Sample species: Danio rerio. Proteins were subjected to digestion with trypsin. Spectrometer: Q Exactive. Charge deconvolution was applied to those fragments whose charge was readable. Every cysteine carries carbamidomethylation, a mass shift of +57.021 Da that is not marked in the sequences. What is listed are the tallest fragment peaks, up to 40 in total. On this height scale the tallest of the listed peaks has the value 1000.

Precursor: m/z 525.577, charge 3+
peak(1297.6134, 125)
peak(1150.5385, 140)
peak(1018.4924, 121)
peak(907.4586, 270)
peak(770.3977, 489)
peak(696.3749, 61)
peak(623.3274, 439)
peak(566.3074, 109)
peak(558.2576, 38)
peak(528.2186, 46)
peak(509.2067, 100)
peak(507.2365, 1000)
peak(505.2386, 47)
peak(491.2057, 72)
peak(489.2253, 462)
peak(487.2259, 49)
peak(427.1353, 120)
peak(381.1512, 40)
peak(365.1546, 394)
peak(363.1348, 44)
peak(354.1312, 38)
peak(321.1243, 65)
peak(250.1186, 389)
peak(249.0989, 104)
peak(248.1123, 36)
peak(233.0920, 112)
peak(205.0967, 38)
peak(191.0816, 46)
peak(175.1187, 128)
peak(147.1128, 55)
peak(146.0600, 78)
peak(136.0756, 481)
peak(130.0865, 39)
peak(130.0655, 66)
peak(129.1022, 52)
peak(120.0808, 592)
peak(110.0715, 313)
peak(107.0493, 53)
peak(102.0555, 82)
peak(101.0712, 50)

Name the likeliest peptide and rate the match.
NYFDQHFGPFFR - confident

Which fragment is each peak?
120.08 immonium F; 770.40 y6; 136.08 immonium Y; 623.33 y5; 250.12 a2; 110.07 immonium H; 907.46 y7; 1150.54 y9; 175.12 y1; 1297.61 y10; 1018.49 y8-NH3; 566.31 y4; 101.07 immonium Q; 528.22 internal FDQH; 381.15 internal DQH; 205.10 internal FG

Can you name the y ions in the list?
y1, y4, y5, y6, y7, y9 and y10.

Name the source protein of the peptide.
NPC intracellular cholesterol transporter 1 isoform X1 (npc1, A0A2R8Q2J0), residues 396 to 407.